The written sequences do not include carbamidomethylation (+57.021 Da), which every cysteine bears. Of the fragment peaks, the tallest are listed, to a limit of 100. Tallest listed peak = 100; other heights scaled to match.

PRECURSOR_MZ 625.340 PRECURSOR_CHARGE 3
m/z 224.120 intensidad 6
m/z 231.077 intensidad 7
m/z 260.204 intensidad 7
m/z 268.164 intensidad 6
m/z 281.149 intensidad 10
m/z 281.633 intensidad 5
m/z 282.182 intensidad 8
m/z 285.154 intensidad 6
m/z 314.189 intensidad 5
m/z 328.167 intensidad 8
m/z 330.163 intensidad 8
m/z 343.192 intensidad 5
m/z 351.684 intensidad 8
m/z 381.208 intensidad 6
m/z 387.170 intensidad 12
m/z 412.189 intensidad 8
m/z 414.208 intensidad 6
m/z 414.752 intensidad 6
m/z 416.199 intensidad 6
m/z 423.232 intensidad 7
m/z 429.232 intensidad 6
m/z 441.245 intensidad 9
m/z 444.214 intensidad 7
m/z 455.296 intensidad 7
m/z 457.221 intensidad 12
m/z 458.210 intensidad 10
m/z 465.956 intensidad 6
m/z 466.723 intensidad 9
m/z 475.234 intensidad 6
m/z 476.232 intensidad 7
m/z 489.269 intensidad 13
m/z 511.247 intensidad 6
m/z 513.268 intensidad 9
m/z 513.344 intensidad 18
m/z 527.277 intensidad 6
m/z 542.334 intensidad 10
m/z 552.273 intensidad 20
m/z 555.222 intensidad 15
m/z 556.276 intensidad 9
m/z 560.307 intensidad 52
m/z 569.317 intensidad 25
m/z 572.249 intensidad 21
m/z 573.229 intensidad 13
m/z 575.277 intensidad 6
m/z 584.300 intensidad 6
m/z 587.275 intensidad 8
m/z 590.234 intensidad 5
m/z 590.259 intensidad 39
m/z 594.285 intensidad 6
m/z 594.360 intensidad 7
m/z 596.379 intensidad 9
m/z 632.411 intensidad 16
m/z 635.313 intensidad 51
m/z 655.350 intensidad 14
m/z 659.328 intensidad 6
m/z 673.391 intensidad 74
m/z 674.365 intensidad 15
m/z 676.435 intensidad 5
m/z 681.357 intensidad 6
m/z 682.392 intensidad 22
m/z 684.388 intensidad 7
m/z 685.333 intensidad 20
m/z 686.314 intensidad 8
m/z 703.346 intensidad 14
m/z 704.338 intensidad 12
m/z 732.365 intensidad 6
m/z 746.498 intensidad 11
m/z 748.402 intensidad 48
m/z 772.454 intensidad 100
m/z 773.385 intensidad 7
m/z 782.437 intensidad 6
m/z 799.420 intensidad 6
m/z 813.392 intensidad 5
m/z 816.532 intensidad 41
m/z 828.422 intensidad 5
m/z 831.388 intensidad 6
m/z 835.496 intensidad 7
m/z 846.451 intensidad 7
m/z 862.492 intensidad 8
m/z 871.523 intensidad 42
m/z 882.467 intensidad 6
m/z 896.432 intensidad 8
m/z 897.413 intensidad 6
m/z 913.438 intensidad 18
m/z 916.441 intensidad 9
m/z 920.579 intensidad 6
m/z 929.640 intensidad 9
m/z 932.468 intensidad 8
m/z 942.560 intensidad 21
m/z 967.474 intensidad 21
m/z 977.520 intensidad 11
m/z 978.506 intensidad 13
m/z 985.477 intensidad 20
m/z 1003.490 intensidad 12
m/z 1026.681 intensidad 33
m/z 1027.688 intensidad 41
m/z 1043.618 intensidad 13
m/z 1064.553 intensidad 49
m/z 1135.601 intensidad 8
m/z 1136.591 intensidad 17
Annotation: y4 = 489.269, y5 = 560.307, y6 = 673.391, y7 = 772.454, y8 = 871.523, y9 = 942.560, y10 = 1043.618, b4 = 475.234, b5 = 590.259, b6 = 703.346, b9 = 1003.490, b3-NH3 = 387.170, b4-H2O = 457.221, b4-NH3 = 458.210, b5-H2O = 572.249, b5-NH3 = 573.229, b6-H2O = 685.333, b6-NH3 = 686.314, b7-H2O = 813.392, b9-H2O = 985.477
Top candidate: QFQADLQTAVVIANDIK
Certainty: very high, 99%
PTMs: none | Calculated monoisotopic mass: 1872.9945 Da | Explained intensity: 36% | Protein match: Cytospin-A (Specc1l, Q2KN98) | Taxon: Mus musculus | Measured neutral mass: 1872.998 Da | Order not shown by the fragments: Q1-A4, N14-K17

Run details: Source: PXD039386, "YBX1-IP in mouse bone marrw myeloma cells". Biological source: Mus musculus. Experimental condition: material: bone marrow myeloma cells; treatment: immunoprecipitation with anti-YBX1 antibody; extract: YBX1 immunoprecipitate, in-gel trypsin digest. The enzyme used for digestion was trypsin. Spectra from Q Exactive HF, fragmentation method CID.